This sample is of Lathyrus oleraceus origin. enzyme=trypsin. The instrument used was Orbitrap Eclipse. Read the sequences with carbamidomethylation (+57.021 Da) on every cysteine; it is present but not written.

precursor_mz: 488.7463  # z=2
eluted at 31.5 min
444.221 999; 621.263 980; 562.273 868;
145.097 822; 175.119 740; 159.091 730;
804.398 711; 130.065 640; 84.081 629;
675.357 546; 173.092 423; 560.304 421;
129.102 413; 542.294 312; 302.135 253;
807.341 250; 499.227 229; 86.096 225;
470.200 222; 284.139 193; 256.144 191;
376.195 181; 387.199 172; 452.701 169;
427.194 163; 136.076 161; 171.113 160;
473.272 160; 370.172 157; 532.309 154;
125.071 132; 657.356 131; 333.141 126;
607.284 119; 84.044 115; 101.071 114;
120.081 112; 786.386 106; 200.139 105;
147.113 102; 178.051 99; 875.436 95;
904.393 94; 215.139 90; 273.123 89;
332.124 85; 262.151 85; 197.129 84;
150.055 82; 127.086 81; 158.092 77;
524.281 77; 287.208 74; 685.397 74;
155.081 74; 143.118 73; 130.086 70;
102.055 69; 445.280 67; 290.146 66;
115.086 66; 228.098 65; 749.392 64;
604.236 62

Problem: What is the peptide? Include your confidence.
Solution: TAEIWNSR (confidence 0.99)

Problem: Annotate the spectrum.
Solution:
* 175.12 = y(1)+ +R
* 262.15 = y(2)+ +S
* 376.20 = y(3)+ +N
* 562.27 = y(4)+ +W
* 675.36 = y(5)+ +I
* 804.40 = y(6)+ +E
* 875.44 = y(7)+ +A
* 173.09 = b(2)+ +TA
* 302.14 = b(3)+ +E
* 158.09 = y(1)-NH3+
* 273.12 = y(4)-NH3++
* 786.39 = y(6)-H2O+
* 155.08 = b(2)-H2O+
* 145.10 = a(2)+
* 84.04 = immonium E-H2O
* 86.10 = immonium L/I
* 102.06 = immonium E
* 159.09 = immonium W